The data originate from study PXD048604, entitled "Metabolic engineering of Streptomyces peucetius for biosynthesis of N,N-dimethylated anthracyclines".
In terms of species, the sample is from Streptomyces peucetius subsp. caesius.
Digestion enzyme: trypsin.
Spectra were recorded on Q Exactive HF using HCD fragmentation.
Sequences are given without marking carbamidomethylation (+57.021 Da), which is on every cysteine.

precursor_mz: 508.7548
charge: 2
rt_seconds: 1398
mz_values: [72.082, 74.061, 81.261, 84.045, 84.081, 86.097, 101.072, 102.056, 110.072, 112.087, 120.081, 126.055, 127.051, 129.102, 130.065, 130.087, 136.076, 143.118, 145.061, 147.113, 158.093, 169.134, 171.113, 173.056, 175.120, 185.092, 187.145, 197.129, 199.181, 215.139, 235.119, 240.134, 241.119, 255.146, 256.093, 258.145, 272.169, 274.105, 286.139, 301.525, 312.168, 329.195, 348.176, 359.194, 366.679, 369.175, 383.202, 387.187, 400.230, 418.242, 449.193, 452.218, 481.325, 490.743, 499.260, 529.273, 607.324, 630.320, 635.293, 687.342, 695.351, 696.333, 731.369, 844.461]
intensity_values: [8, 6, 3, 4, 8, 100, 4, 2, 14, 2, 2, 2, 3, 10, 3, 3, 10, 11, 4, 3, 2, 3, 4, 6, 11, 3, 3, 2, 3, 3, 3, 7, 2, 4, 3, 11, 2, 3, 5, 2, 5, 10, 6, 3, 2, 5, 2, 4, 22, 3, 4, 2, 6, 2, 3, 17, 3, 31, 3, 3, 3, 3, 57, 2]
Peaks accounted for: 74.061 [T immonium], 84.045 [E-H2O immonium], 86.097 [L/I immonium], 102.056 [E immonium], 112.087 [R-NH3 immonium], 143.118 [internal GI-CO], 145.061 [a2], 158.093 [y1-NH3], 171.113 [internal GI], 173.056 [b2], 175.120 [y1], 187.145 [internal IT-CO], 197.129 [internal IT-H2O], 215.139 [internal IT], 255.146 [y2-NH3], 258.145 [a3], 272.169 [y2], 286.139 [b3], 312.168 [y3-NH3], 329.195 [y3], 359.194 [a4], 369.175 [b4-H2O], 383.202 [y4-NH3], 387.187 [b4], 400.230 [y4], 529.273 [y5], 630.320 [y6], 731.369 [y7], 844.461 [y8]
Best hit: N[Deamidated]GITTEAGPR
Probability correct: 98%
PTMs: deamidation on N1 | Theoretical neutral mass: 1015.4934 Da | Error: +1.6 ppm | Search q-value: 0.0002 | Measured neutral mass: 1015.495 Da | Residues the ladder does not order: N1-G2